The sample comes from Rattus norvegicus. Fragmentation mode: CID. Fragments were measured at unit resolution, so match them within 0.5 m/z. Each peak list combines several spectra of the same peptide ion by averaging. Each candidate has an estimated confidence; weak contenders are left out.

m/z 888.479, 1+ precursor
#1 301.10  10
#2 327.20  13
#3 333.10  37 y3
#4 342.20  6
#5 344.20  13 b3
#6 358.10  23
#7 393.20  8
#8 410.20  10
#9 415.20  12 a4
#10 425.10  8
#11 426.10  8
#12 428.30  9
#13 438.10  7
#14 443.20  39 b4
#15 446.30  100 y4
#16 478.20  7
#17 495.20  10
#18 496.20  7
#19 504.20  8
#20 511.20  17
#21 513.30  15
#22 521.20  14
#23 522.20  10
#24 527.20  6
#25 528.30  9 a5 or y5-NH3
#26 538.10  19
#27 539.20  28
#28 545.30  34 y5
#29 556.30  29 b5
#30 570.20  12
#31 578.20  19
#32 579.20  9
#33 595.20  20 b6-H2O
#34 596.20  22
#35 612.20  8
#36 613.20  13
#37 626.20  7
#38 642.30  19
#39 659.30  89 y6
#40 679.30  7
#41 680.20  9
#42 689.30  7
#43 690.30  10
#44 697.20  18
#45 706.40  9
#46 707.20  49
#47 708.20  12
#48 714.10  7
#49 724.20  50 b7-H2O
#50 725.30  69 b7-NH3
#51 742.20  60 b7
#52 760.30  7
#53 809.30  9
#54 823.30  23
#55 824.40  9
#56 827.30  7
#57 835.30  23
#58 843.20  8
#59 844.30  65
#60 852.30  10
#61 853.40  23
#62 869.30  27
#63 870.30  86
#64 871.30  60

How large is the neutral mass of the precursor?
Applying (m/z − 1.00728) × 1 yields 887.472 Da.

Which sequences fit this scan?
TQNVLGEK
Est. probability: 0.99
Other contenders: none in contention

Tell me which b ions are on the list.
b3, b4, b5 and b7.